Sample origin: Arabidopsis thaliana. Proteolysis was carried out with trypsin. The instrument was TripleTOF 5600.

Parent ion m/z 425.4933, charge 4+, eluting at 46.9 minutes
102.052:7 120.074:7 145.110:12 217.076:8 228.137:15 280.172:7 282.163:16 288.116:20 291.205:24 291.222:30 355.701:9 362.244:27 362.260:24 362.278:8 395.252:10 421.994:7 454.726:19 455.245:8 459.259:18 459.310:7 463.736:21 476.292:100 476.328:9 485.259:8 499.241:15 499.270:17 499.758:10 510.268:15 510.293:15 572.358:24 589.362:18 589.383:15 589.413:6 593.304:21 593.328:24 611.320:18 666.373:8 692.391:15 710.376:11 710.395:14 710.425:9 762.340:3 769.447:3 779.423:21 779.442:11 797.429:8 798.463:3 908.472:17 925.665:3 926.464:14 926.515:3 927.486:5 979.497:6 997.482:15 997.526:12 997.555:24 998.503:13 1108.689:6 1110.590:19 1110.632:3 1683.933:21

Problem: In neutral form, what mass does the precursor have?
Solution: The expression (m/z − 1.00728) × 4 evaluates to 1697.944 Da.

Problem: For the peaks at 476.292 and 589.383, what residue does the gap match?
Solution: The gap equals 113.091 and corresponds to leucine or isoleucine (L/I), which has a residue mass of 113.084.

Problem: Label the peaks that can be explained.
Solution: 476.292 is y3 +NAK(itraq4), 589.383 is y4 +L, 282.163 is b1 +(itraq4)-H, 395.252 is b2 +L, 611.320 is b4 +DT, 710.395 is b5 +V, 355.701 is b5^2, 797.429 is b6 +S, 926.464 is b7 +E, 463.736 is b7^2, 997.526 is b8 +A, 1110.590 is b9 +I, 572.358 is y4-NH3, 593.328 is b4-H2O, 692.391 is b5-H2O, 779.423 is b6-H2O, 908.472 is b7-H2O, 454.726 is b7-H2O^2, 979.497 is b8-H2O, 288.116 is int SEA, 145.110 is whole tag

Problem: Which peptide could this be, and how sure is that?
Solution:
  (itraq4)-HLDTVSEAILNAK(itraq4) [confident, 99%]

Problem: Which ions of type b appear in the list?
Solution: b1, b2, b4, b5, b6, b7, b8 and b9.

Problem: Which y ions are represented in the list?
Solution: y3 and y4.

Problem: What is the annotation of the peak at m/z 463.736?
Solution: The m/z 463.736 peak is b7^2, meaning the first 7 residues (HLDTVSE), charge 2+.